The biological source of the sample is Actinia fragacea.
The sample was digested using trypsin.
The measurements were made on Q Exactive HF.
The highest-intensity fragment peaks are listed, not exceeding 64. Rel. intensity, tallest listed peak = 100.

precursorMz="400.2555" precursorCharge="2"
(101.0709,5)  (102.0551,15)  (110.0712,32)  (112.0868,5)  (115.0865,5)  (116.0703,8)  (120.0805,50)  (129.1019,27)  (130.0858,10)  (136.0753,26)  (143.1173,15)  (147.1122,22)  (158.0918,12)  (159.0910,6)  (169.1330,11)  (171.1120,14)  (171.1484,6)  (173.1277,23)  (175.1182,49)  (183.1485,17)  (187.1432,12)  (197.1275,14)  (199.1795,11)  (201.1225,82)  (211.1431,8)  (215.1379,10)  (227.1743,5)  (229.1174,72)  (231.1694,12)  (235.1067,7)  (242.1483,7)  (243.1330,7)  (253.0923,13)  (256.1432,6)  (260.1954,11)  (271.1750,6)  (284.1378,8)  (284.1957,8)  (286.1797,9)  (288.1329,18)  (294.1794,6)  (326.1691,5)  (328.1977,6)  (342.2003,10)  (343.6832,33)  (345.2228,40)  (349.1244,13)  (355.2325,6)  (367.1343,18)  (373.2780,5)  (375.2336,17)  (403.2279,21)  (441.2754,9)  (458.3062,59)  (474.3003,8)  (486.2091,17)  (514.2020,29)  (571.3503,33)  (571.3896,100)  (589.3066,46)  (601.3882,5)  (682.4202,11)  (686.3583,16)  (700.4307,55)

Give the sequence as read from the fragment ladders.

The precursor is at m/z 400.2555, its charge is 2+, and its neutral mass is 798.496 Da.

y ladder, starting at 19.018 for water plus a proton, read from the C-terminus:
y1 175.1182: +156.1004 = R
y3 345.2228: +170.1046 = a mass that would fit A + V, or G + L/I
y4 458.3062: +113.0834 = L/I
y5 571.3896: +113.0834 = L/I
y6 700.4307: +129.0411 = E
From the end of the y ladder to the whole peptide (MH+): 99.07 = V

The b series goes from the N-terminus, and its starting value is a proton (1.007):
b2 229.1174: +228.1101 = a mass that would fit D + L/I, or E + V, or M + P
b3 342.2003: +113.0829 = L/I

These steps get as far as VELL[170.1046 Da]R, leaving the gaps open. L is written for L/I.

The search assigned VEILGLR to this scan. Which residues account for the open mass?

GL accounts for the 170.1046 gap (calc. 170.106).
Total: 798.496 Da calculated, 798.496 Da from the precursor.

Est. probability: 98%
Peak assignments:
102.0551 → E immonium
112.0868 → R-17 immonium
143.1173 → internal LG-28
158.0918 → y1-17
171.1120 → internal LG
175.1182 → y1
199.1795 → internal IL-28
201.1225 → a2
215.1379 → internal EI-28
227.1743 → internal IL
229.1174 → b2
243.1330 → internal EI
271.1750 → y2-17
284.1957 → internal ILG
328.1977 → y3-17
342.2003 → b3
345.2228 → y3
441.2754 → y4-17
458.3062 → y4
571.3896 → y5
682.4202 → y6-18
700.4307 → y6